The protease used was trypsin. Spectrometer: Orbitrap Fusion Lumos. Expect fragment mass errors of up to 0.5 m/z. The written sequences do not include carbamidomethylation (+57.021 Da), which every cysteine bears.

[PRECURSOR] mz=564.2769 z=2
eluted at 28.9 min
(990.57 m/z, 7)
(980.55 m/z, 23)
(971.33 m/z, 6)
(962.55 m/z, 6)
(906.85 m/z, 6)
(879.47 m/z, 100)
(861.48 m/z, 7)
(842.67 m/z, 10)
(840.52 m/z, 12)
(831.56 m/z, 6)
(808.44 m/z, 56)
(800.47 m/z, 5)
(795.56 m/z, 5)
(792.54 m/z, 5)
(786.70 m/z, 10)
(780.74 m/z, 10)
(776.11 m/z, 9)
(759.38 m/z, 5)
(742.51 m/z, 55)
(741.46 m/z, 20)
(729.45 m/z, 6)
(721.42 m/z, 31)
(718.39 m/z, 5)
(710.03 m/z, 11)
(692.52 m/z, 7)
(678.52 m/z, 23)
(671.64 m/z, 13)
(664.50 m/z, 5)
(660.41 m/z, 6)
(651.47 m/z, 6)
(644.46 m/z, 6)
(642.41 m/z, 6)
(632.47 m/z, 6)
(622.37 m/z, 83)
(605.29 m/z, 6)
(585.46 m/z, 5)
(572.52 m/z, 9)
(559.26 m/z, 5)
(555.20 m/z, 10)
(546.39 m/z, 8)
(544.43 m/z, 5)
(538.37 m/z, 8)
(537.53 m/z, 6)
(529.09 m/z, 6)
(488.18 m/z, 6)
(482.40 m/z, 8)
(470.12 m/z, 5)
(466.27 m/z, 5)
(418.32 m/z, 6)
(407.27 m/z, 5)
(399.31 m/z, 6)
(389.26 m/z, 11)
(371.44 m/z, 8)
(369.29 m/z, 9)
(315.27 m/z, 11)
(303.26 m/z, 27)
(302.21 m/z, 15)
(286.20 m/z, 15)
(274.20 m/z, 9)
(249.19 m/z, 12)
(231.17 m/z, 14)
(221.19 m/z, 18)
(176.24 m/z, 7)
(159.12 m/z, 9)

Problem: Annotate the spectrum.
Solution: y2 +QR 303.26 | y3 +D 418.32 | y5 +GF 622.37 | y6 +V 721.42 | y7 +S 808.44 | y8 +A 879.47 | y9 +T 980.55 | b2 +FT 249.19 | b4 +AS 407.27 | y2-NH3 286.20 | y5-NH3 605.29 | y8-H2O 861.48 | y9-H2O 962.55 | b2-H2O 231.17 | b3-H2O 302.21 | b4-H2O 389.26 | b7-H2O 692.52 | a2 221.19 | parent-H2O++ 555.20

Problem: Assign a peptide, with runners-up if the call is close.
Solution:
- FTASVGFDQR: almost certain

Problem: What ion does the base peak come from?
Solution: m/z 879.47 is identified as y8, representing the last 8 residues (ASVGFDQR), charge 1+.

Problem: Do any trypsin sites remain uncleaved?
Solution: No missed sites.

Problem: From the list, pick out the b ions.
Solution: b2 and b4.